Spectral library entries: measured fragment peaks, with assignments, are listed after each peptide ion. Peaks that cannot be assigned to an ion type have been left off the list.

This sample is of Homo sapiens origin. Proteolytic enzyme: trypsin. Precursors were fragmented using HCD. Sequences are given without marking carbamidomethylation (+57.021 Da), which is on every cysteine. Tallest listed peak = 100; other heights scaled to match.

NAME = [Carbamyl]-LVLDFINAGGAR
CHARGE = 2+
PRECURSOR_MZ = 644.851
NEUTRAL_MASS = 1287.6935
#Peak m/z	rel_int	annotation
157.096	100.0	b1
129.102	78.3	a1
120.080	66.4	immonium F
920.462	58.4	y9
228.133	36.9	internal-IN
175.118	36.1	y1
256.165	34.9	b2
1033.548	32.1	y10
805.423	29.5	y8
658.360	25.7	y7
545.276	21.5	y6
484.273	8.5	b4
328.186	8.2	internal-VLD
263.100	5.9	internal-DF
Probability: 99%

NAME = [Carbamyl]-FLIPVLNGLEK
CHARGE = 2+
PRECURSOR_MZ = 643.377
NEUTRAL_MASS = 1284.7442
#Peak m/z	rel_int	annotation
869.505	100.0	y8
191.081	79.2	b1
304.164	74.4	b2
163.086	26.3	a1
120.080	19.5	immonium F
673.384	15.6	y6
435.256	10.6	y8^2+
446.258	9.9	y4
560.300	8.4	y5
169.133	7.3	internal-PV-28
982.594	6.5	y9
197.128	6.4	internal-PV
276.171	6.3	a2
772.460	5.8	y7
852.479	5.4	y8-17
285.154	5.1	internal-LNG
310.212	4.9	internal-IPV
129.102	4.7	y1-18
424.254	3.7	internal-PVLN
851.490	3.6	y8-18
594.361	3.4	internal-PVLNGL
417.247	3.0	b3
228.133	2.9	internal-LN
481.275	2.8	internal-PVLNG
Probability: 99%